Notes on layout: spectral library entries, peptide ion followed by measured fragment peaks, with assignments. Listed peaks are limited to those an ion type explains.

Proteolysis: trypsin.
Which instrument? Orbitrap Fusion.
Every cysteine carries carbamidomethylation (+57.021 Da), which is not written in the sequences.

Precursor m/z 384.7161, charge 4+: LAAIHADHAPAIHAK
129.102 ... 251 "y1-18" | 130.086 ... 125 "y1-17" | 147.113 ... 177 "y1" | 157.133 ... 614 "a2" | 185.128 ... 258 "b2" | 218.150 ... 310 "y2" | 318.695 ... 513 "y6^2" | 322.187 ... 388 "internal-AIH"
324.130 ... 509 "internal-HAD" | 337.198 ... 105 "y3-18" | 355.208 ... 704 "y3" | 393.225 ... 235 "internal-AAIH" | 395.168 ... 90 "internal-ADHA" | 419.240 ... 324 "internal-PAIH" | 437.213 ... 94 "internal-IHAD" | 461.189 ... 217 "internal-HADH"
468.292 ... 220 "y4" | 490.277 ... 406 "internal-PAIHA" | 539.329 ... 411 "y5" | 584.305 ... 139 "y11^2" | 636.383 ... 1000 "y6" | 707.422 ... 108 "y7"
Probability correct: 99%

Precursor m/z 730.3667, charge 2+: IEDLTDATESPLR
157.108 ... 27 "y1-18" | 175.119 ... 146 "y1" | 183.149 ... 25 "internal-PL-28" | 201.123 ... 165 "internal-DL-28" | 211.144 ... 27 "internal-PL" | 215.139 ... 492 "a2" | 227.067 ... 22 "internal-ED-18" | 229.118 ... 48 "internal-DL"
243.133 ... 369 "b2" | 245.076 ... 140 "internal-ED" | 330.165 ... 80 "a3" | 340.149 ... 24 "b3-18" | 358.160 ... 626 "b3" | 368.227 ... 186 "y3-17" | 385.255 ... 130 "y3" | 455.262 ... 35 "y4-17"
472.287 ... 410 "y4" | 601.330 ... 199 "y5" | 702.378 ... 425 "y6" | 773.414 ... 810 "y7" | 870.425 ... 35 "y8-18" | 888.439 ... 790 "y8" | 971.478 ... 81 "y9-18" | 989.487 ... 1000 "y9"
1084.553 ... 30 "y10-18" | 1102.570 ... 266 "y10" | 1199.584 ... 46 "y11-18" | 1217.599 ... 625 "y11" | 1328.639 ... 28 "y12-18" | 1346.639 ... 126 "y12"
Probability correct: 99%

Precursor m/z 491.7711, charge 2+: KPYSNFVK
120.081 ... 655 "imm(F)" | 129.102 ... 945 "y1-18" | 130.086 ... 458 "y1-17" | 136.075 ... 171 "imm(Y)" | 147.113 ... 573 "y1" | 202.082 ... 178 "internal-SN" | 209.128 ... 108 "b2-17" | 226.154 ... 111 "b2"
233.128 ... 442 "internal-PY-28" | 234.123 ... 81 "internal-NF-28" | 246.181 ... 200 "y2" | 261.123 ... 297 "internal-PY" | 262.118 ... 104 "internal-NF" | 330.143 ... 37 "internal-PYS-18" | 347.133 ... 41 "internal-YSN-18" | 348.155 ... 193 "internal-PYS"
349.150 ... 340 "internal-SNF" | 365.144 ... 151 "internal-YSN" | 371.207 ... 155 "b3-18" | 393.249 ... 204 "y3" | 427.723 ... 174 "y7^2" | 448.218 ... 68 "internal-SNFV" | 462.198 ... 351 "internal-PYSN" | 476.249 ... 39 "b4"
507.291 ... 146 "y4" | 512.213 ... 138 "internal-YSNF" | 572.283 ... 80 "b5-18" | 573.266 ... 327 "b5-17" | 590.293 ... 418 "b5" | 594.324 ... 572 "y5" | 609.266 ... 458 "internal-PYSNF" | 708.330 ... 148 "internal-PYSNFV"
709.367 ... 143 "a6" | 719.353 ... 102 "b6-18" | 720.335 ... 204 "b6-17" | 737.361 ... 485 "b6" | 757.387 ... 659 "y6" | 836.432 ... 145 "b7" | 837.414 ... 85 "y7-17" | 854.440 ... 1000 "y7"
Probability correct: 99%

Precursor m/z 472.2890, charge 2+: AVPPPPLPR
143.118 ... 179 "a2" | 167.118 ... 107 "internal-PP-28" | 171.113 ... 49 "b2" | 175.119 ... 28 "y1" | 195.113 ... 160 "internal-PP" | 241.658 ... 89 "y4^2" | 255.145 ... 36 "y2-17" | 272.171 ... 40 "y2"
290.184 ... 708 "y5^2" | 308.197 ... 17 "internal-PPL" | 338.710 ... 866 "y6^2" | 385.256 ... 25 "y3" | 387.236 ... 316 "y7^2" | 405.249 ... 22 "internal-PPPL" | 482.308 ... 460 "y4" | 562.334 ... 59 "y5-17"
579.361 ... 1000 "y5" | 659.386 ... 16 "y6-17" | 676.414 ... 486 "y6" | 756.441 ... 19 "y7-17" | 773.467 ... 256 "y7"
Probability correct: 99%